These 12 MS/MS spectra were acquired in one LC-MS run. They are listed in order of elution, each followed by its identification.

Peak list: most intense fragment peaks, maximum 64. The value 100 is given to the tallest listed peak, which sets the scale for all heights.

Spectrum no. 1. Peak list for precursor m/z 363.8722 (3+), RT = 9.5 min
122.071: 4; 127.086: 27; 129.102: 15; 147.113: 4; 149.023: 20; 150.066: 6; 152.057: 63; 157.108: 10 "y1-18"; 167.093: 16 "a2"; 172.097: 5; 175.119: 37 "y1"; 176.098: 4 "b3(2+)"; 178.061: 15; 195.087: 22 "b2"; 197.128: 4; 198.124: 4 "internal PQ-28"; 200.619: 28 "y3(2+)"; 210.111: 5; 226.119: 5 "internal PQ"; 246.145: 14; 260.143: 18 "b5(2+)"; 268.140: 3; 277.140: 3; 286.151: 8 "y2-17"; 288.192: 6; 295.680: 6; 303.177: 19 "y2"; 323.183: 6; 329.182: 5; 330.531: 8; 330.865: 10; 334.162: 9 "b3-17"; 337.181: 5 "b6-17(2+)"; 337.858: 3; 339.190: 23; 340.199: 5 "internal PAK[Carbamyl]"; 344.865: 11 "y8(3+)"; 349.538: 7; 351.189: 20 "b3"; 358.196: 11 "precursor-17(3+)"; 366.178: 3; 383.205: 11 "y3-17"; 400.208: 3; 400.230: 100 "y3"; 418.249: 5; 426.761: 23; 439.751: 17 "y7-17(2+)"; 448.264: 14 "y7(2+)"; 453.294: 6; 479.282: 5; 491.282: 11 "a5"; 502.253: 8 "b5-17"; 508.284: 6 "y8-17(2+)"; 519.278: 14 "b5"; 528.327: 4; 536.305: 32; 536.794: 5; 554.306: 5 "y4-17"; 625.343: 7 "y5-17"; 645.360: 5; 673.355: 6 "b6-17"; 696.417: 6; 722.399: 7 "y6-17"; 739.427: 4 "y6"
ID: GHRPAK[Carbamyl]PQR
ID confidence: 0.99
Neutral mass: 1088.595 Da

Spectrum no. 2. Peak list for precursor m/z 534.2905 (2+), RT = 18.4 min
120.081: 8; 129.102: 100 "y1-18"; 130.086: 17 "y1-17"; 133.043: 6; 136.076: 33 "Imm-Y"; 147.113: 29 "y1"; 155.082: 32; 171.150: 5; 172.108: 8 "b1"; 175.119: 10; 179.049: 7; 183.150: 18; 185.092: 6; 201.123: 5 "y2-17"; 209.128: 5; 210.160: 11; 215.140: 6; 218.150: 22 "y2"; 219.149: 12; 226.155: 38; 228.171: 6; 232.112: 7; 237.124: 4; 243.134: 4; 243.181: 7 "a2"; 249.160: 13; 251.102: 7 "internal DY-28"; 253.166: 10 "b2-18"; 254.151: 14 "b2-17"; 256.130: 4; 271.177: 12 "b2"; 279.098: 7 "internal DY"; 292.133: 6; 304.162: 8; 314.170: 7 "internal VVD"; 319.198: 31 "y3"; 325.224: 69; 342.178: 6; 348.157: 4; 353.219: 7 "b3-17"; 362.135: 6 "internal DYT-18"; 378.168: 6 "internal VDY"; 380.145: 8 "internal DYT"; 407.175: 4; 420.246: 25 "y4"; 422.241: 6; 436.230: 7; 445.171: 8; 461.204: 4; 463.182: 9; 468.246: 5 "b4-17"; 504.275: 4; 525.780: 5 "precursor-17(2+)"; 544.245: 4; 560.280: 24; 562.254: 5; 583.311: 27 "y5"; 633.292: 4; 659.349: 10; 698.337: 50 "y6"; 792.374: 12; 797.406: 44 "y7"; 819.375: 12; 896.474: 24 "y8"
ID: [Carbamyl]-KVVDYTTAK
ID confidence: 0.99
Neutral mass: 1066.566 Da

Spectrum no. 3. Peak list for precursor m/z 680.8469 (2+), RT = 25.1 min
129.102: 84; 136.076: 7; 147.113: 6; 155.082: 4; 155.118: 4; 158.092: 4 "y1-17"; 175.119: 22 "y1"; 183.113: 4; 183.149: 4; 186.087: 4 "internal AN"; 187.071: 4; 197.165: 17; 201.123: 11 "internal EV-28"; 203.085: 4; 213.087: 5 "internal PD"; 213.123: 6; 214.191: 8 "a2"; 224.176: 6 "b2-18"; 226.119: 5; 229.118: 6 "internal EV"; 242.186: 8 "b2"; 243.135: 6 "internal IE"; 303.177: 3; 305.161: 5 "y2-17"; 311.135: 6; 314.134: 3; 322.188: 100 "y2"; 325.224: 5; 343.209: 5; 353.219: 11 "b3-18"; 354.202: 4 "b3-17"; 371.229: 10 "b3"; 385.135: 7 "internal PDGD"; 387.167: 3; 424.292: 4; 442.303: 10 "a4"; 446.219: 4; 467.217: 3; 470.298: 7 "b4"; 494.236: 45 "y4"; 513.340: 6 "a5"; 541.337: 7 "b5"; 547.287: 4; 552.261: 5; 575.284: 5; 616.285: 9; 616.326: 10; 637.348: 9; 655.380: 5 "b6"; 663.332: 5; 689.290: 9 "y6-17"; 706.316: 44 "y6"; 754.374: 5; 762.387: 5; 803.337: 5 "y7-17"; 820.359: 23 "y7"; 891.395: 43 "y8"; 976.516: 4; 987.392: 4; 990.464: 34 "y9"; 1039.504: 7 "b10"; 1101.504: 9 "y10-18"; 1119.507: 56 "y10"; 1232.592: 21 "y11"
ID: KIEVANPDGDFR
ID confidence: 0.99
Neutral mass: 1359.679 Da

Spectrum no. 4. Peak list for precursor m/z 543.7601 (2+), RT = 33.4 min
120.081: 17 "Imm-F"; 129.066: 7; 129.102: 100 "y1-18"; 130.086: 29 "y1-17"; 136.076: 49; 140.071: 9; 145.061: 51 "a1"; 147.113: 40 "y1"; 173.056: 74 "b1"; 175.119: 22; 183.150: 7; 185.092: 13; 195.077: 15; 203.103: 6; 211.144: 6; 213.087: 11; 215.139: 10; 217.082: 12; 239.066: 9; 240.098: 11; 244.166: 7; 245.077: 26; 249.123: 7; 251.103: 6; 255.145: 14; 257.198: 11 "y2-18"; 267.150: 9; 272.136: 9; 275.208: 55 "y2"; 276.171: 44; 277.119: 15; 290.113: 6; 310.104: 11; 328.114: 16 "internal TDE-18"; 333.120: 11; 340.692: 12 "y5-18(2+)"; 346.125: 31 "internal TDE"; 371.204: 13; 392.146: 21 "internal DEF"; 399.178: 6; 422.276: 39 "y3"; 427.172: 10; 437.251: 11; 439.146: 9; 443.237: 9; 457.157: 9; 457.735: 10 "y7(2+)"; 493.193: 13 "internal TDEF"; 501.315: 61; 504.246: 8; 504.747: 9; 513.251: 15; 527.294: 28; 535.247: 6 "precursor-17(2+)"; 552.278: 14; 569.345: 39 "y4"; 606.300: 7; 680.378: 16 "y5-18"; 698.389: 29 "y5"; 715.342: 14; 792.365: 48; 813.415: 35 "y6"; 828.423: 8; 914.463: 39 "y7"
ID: [Carbamyl]-ETDEFFKK
ID confidence: 0.99
Neutral mass: 1085.506 Da

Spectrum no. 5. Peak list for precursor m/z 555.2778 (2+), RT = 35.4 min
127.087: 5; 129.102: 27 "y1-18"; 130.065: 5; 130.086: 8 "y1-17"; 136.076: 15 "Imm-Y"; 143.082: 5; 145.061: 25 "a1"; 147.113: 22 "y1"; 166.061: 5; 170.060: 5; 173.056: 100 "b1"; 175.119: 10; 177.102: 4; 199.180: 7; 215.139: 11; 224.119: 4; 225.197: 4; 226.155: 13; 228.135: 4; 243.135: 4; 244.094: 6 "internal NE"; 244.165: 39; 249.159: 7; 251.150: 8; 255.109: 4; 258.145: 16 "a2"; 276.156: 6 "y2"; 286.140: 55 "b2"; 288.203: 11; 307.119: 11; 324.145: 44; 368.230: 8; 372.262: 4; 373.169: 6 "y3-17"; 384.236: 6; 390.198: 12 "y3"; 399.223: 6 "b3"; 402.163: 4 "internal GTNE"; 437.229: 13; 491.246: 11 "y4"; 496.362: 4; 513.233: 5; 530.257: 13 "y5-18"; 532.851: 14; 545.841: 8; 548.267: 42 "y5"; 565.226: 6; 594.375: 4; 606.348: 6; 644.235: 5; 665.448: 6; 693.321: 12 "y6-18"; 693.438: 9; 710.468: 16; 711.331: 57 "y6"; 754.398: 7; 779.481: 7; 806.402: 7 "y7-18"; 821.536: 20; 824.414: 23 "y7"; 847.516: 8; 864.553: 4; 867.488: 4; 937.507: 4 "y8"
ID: [Carbamyl]-EILYGTNEK
ID confidence: 0.99
Neutral mass: 1108.541 Da

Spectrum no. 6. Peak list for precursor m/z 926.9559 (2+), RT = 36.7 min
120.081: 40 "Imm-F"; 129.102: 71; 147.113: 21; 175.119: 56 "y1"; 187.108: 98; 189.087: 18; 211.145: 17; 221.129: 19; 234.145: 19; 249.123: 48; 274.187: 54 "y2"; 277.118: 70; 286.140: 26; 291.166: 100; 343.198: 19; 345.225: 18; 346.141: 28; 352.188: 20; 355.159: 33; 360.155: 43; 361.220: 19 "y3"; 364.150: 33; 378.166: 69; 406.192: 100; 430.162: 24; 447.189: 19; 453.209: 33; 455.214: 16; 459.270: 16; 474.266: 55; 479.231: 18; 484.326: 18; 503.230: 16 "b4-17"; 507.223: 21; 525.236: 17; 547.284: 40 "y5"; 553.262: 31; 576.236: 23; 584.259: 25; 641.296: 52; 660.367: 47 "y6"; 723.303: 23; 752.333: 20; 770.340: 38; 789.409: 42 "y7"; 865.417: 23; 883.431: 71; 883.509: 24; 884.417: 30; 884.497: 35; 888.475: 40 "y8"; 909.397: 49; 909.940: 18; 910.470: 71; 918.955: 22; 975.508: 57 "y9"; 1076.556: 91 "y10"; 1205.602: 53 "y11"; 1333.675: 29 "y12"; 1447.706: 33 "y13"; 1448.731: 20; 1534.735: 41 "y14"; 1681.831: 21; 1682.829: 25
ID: [Carbamyl]-KFSNQETSVEIGESVR
ID confidence: 0.99
Neutral mass: 1851.897 Da

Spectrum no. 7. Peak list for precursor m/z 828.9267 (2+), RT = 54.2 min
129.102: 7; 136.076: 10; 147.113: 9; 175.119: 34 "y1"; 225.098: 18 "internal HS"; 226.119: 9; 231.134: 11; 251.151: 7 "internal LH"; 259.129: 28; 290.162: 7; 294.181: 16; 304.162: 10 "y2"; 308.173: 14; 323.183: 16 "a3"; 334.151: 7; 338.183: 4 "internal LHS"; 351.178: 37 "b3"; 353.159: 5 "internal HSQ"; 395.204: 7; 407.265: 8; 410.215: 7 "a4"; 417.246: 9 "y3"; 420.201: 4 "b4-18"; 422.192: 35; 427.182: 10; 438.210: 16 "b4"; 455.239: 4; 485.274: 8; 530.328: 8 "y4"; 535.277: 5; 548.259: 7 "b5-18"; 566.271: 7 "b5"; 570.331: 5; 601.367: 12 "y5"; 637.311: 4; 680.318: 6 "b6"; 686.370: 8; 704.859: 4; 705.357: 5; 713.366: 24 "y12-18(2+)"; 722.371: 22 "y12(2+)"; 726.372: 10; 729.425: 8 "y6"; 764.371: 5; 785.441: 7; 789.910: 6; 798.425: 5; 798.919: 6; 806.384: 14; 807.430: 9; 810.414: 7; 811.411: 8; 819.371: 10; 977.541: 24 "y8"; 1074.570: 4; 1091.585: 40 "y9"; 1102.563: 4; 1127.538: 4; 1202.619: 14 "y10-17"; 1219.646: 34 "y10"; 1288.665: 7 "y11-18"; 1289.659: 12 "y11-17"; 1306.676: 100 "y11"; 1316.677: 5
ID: [Carbamyl]-GLHSQNFTQALLER
ID confidence: 0.99
Neutral mass: 1655.839 Da

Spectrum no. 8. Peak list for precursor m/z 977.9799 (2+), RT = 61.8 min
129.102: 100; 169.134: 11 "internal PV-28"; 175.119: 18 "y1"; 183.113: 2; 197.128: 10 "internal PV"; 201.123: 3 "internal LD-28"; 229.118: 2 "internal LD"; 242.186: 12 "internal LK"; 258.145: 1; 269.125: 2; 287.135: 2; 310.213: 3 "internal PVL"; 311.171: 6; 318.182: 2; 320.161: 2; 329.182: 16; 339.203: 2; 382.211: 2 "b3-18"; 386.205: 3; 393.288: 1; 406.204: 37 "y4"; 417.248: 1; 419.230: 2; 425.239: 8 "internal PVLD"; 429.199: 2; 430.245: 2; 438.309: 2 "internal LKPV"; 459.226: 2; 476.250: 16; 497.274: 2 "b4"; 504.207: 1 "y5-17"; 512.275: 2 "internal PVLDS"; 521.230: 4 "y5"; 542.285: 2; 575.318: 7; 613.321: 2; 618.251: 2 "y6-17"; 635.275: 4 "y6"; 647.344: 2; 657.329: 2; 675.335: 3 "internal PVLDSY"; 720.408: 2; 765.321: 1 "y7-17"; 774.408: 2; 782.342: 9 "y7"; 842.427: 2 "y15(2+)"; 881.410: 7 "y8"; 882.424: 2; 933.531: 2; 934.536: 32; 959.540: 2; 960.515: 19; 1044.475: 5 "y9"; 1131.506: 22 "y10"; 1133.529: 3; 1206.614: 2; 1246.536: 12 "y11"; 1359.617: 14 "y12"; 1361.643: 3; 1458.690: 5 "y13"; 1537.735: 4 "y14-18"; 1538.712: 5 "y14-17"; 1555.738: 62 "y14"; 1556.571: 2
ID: [Carbamyl]-DLKPVLDSYVFNDGSSR
ID confidence: 0.99
Neutral mass: 1953.945 Da

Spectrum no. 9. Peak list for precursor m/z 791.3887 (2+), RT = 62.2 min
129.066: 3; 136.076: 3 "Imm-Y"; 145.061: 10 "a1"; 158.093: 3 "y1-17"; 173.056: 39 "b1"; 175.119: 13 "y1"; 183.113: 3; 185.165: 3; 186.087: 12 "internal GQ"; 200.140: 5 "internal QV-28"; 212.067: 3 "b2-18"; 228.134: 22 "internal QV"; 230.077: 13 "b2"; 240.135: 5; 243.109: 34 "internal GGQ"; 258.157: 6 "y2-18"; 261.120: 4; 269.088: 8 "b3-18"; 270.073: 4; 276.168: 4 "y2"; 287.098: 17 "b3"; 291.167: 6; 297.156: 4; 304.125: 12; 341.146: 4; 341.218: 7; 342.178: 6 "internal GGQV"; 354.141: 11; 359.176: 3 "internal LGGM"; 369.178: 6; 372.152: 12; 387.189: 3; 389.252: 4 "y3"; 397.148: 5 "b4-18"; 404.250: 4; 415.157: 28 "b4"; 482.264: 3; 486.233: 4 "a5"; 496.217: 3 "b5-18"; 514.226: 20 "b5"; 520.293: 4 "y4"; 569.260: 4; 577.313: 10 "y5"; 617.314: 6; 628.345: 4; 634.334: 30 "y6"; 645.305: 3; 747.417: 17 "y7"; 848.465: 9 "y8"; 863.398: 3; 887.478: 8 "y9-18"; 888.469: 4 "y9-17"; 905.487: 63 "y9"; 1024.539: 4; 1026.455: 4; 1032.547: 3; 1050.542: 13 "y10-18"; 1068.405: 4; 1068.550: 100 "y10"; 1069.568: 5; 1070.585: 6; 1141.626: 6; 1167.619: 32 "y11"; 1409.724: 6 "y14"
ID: [Carbamyl]-EGGQVYGTLGGMLTR
ID confidence: 0.99
Neutral mass: 1580.763 Da

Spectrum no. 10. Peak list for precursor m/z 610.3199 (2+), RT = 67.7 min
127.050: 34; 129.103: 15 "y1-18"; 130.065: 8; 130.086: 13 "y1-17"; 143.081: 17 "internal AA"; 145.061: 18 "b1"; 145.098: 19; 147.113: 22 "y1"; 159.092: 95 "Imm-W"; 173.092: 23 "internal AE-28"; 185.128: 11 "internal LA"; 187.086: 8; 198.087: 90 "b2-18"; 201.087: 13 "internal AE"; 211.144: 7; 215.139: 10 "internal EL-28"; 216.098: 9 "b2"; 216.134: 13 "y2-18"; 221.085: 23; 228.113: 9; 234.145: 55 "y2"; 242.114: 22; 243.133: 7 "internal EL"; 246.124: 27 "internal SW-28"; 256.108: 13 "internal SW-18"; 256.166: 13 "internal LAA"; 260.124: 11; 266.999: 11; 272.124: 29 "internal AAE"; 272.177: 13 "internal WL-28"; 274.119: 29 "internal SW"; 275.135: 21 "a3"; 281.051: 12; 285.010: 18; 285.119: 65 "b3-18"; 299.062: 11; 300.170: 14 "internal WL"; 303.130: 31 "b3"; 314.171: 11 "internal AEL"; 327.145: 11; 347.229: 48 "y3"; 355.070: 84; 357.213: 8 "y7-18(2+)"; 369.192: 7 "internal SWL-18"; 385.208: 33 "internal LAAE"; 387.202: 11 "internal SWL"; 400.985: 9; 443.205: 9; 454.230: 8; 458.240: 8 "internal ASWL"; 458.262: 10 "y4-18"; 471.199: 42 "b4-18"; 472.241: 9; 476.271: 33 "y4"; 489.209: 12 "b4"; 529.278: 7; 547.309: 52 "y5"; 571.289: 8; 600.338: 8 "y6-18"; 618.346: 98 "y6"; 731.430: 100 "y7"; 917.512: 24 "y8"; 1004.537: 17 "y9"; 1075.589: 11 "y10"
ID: [Carbamyl]-TASWLAAELSK
ID confidence: 0.99
Neutral mass: 1218.625 Da

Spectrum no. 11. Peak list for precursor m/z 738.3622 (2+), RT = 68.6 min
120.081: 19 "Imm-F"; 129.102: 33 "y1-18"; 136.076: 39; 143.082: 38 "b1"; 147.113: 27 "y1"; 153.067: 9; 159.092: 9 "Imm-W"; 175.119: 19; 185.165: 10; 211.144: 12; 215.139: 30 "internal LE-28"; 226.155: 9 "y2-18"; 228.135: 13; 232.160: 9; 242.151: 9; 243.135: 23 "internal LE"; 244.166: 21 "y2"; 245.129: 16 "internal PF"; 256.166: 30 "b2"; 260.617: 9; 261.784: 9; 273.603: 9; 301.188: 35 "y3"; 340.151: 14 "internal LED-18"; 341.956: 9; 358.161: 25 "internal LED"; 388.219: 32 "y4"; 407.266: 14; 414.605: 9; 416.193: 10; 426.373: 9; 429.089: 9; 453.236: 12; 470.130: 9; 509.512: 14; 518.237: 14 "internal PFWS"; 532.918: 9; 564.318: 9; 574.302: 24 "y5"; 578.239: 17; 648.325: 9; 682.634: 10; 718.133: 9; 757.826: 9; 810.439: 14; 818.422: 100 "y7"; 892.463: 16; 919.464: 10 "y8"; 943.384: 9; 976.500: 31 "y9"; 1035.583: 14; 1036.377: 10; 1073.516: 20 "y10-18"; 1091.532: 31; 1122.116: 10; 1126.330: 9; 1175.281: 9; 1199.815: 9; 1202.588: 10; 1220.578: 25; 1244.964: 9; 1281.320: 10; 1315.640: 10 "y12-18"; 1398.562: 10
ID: [Carbamyl]-VLEDGTPFWSGPK
ID confidence: 0.99
Neutral mass: 1474.710 Da

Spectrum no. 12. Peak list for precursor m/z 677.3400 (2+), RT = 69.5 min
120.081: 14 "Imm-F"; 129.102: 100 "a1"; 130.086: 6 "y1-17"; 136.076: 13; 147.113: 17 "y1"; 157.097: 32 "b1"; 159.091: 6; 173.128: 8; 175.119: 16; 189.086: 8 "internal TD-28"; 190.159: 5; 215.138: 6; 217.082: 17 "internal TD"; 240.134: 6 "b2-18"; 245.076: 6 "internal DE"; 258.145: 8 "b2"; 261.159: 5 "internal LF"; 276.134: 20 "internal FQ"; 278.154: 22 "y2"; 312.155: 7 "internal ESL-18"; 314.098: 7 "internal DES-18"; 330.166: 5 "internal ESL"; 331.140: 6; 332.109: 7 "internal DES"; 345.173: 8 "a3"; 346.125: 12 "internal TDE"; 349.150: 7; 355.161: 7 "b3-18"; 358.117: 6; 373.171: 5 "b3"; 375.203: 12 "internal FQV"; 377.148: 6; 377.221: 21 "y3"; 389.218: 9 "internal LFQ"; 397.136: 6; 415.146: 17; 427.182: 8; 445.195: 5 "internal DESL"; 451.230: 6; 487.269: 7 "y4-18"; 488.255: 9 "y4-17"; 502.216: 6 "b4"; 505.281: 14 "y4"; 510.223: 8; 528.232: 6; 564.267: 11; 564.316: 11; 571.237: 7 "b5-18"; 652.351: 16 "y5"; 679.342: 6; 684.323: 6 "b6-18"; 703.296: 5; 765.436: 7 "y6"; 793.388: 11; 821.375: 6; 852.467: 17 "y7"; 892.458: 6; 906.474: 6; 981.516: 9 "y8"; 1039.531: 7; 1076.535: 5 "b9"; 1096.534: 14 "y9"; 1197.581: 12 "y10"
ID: [Carbamyl]-ITDESLFQVMK
ID confidence: 0.99
Neutral mass: 1352.665 Da

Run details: The biological material was derived from Homo sapiens. Sample details: clinical group: histologically normal; time: adult; material: monocytes; extract: basic reversed-phase peptide fractionation; method: basic reversed-phase fractionation, LTQ Orbitrap Elite; fraction: 25. The digesting enzyme was trypsin. Which fragmentation method? HCD.